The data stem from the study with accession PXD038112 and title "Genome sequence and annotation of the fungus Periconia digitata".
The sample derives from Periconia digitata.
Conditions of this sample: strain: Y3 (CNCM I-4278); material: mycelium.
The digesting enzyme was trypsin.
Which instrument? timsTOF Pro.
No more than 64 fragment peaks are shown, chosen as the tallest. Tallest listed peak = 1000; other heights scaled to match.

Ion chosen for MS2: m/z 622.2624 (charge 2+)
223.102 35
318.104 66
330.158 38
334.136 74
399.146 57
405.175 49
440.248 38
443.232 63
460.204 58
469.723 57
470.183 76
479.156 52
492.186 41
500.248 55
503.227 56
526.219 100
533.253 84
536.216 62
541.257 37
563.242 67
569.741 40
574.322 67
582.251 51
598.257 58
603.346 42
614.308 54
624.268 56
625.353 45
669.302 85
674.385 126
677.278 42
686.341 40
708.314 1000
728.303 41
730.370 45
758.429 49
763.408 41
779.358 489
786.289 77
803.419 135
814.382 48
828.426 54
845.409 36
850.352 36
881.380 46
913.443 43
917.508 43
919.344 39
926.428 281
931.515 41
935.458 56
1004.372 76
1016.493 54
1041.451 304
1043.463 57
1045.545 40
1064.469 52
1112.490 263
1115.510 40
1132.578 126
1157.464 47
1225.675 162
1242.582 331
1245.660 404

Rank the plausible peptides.
1. MADFAPDADYK (confident)

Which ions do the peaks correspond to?
int(ADFA) 405.175, b5 536.216, y6 708.314, y7 779.358, y8 926.428, y9 1041.451, y10 1112.490

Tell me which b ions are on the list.
b5.

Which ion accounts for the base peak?
mz=708.314; ion=y6; description=the last 6 residues (PDADYK), charge 1+

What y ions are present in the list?
y6, y7, y8, y9 and y10.